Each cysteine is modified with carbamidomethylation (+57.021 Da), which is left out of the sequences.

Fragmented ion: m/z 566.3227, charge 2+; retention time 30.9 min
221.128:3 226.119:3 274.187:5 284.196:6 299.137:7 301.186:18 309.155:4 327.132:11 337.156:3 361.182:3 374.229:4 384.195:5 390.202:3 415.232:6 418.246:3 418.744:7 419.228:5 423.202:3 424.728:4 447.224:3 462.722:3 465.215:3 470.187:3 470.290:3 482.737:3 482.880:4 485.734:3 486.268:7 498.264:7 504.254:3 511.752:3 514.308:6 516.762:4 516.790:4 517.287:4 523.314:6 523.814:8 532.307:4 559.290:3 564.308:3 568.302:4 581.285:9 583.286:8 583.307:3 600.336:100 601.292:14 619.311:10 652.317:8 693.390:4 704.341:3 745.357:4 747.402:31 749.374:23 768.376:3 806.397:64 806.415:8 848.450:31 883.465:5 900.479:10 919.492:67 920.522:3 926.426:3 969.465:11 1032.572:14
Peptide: VLATFPTTPGK - very high, 99%
Molecular formula: C53H86N12O15
Monoisotopic mass: 1130.6336 Da
Cleavages seen: 6 of 10
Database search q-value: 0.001
Protein match: Histidinol-phosphate aminotransferase 1 (hisC1, Q9A671)
Residues: 298-308
Precursor neutral mass: 1130.631 Da
Stretches of unproven order: P6-T8, P9-K11
Peak assignments:
221.128 3 ?
226.119 3 ?
274.187 5 ?
284.196 6 b3
299.137 7 ?
301.186 18 y3
309.155 4 ?
327.132 11 ?
337.156 3 ?
361.182 3 ?
374.229 4 ?
384.195 5 ?
390.202 3 ?
415.232 6 ?
418.246 3 ?
418.744 7 ?
419.228 5 ?
423.202 3 ?
424.728 4 y8++
447.224 3 int TFPT
462.722 3 ?
465.215 3 ?
470.187 3 ?
470.290 3 ?
482.737 3 ?
482.880 4 ?
485.734 3 ?
486.268 7 ?
498.264 7 ?
504.254 3 ?
511.752 3 ?
514.308 6 ?
516.762 4 ?
516.790 4 y10++
517.287 4 y10++ iso1
523.314 6 ?
523.814 8 ?
532.307 4 b5
559.290 3 ?
564.308 3 ?
568.302 4 ?
581.285 9 ?
583.286 8 ?
583.307 3 y6-NH3
600.336 100 y6
601.292 14 ?
619.311 10 ?
652.317 8 ?
693.390 4 ?
704.341 3 ?
745.357 4 ?
747.402 31 y7
749.374 23 ?
768.376 3 ?
806.397 64 ?
806.415 8 ?
848.450 31 y8
883.465 5 ?
900.479 10 ?
919.492 67 y9
920.522 3 ?
926.426 3 ?
969.465 11 ?
1032.572 14 y10

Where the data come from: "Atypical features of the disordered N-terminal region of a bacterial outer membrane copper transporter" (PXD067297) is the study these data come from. The sample derives from Caulobacter vibrioides NA1000. Conditions of this sample: strain: NA1000; medium: PYE. The peptides come from proteins digested with trypsin. For these measurements the instrument was timsTOF Pro.